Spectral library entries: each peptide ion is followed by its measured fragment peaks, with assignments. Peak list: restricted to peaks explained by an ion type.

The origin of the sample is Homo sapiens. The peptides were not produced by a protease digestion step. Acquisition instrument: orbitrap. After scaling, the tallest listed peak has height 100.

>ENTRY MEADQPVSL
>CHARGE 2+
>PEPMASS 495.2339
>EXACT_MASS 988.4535
# ProductMz	norm. int. [%]	assignment
132.102	93	y1
201.123	22	y2-H2O
219.134	100	y2
233.096	33	a2
243.080	7	b2-H2O
261.091	55	b2
266.149	4	internal PVS-H2O
284.161	13	internal PVS
298.104	15	internal EAD-H2O
315.130	24	internal ADQ
316.114	6	internal EAD
332.127	19	b3
397.244	6	y4-H2O
415.256	5	y4
429.144	7	b4-H2O
444.172	11	internal EADQ
447.153	27	b4
525.305	5	y5-H2O
557.202	13	b5-H2O
558.186	12	b5-NH3
575.213	33	b5
672.264	6	b6
858.415	6	y8
END
Est. probability: 0.99

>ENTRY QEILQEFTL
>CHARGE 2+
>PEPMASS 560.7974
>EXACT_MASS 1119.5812
# ProductMz	norm. int. [%]	assignment
120.081	100	F immonium
132.102	28	y1
199.180	5	internal IL-CO
215.139	11	y2-H2O
221.129	6	internal FT-CO
225.123	3	internal EI-H2O
227.176	4	internal IL
230.114	11	a2
231.113	4	internal FT-H2O
233.150	31	y2
240.098	18	b2-H2O
241.082	14	b2-NH3
242.150	13	internal LQ
243.134	5	internal EI
249.124	12	internal FT
258.109	36	b2
343.197	2	a3
353.182	16	b3-H2O
354.166	15	b3-NH3
355.234	4	internal ILQ
360.155	7	internal EFT-H2O
362.207	6	y3-H2O
371.192	31	b3
378.166	2	internal EFT
387.168	4	internal QEF-H2O
405.177	5	internal QEF
456.281	2	a4
466.266	11	b4-H2O
467.248	6	b4-NH3
484.276	13	b4
506.225	1	internal QEFT
518.261	2	internal LQEF
594.324	11	b5-H2O
595.311	2	b5-NH3
612.335	6	b5
619.307	2	y5-H2O
713.386	1	a6
723.367	10	b6-H2O
724.352	6	b6-NH3
732.392	1	y6-H2O
741.377	5	b6
870.436	1	b7-H2O
971.481	1	b8-H2O
END
Est. probability: 0.99

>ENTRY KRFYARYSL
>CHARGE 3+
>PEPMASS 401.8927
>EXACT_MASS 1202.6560
# ProductMz	norm. int. [%]	assignment
112.087	13	R-NH3 immonium
120.081	32	F immonium
132.102	28	y1
134.592	4	b2-NH3++
136.076	55	Y immonium
201.123	2	y2-H2O
219.134	14	y2
268.177	22	b2-NH3
285.203	2	b2
325.177	3	b5-NH3++
415.245	5	b3-NH3
478.242	4	internal ARYS
521.274	3	y4-NH3
578.309	5	b4-NH3
609.336	29	y5
649.347	6	b5-NH3
666.372	8	b5
772.398	5	y6
805.446	100	b6-NH3
822.474	20	b6
968.514	13	b7-NH3
1055.543	15	b8-NH3
1075.578	18	y8
END
Est. probability: 0.99

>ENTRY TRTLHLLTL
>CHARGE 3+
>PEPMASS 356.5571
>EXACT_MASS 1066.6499
# ProductMz	norm. int. [%]	assignment
110.071	20	H immonium
132.102	14	y1
215.139	2	y2-H2O
359.204	2	b3
418.261	1	b7++
444.293	3	a4
459.779	2	b8-H2O++
472.288	17	b4
581.351	33	a5
609.346	100	b5
694.438	9	a6
722.430	21	b6
END
Est. probability: 0.99

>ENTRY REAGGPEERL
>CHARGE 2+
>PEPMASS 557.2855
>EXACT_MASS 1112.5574
# ProductMz	norm. int. [%]	assignment
112.087	4	R-NH3 immonium
132.102	3	y1
271.177	3	y2-NH3
286.151	2	b2
288.203	4	y2
329.194	1	a3
417.246	7	y3
443.237	2	a5
471.231	11	b5
483.226	1	b9-NH3++
491.739	3	b9++
551.258	1	b6-NH3
669.331	10	a7
680.300	4	b7-NH3
697.326	20	b7
700.362	2	y6
757.384	4	y7
798.375	6	a8
809.343	2	b8-NH3
826.368	11	b8
828.422	9	y8
957.465	7	y9
965.445	1	b9-NH3
1113.566	100	precursor
END
Est. probability: 0.99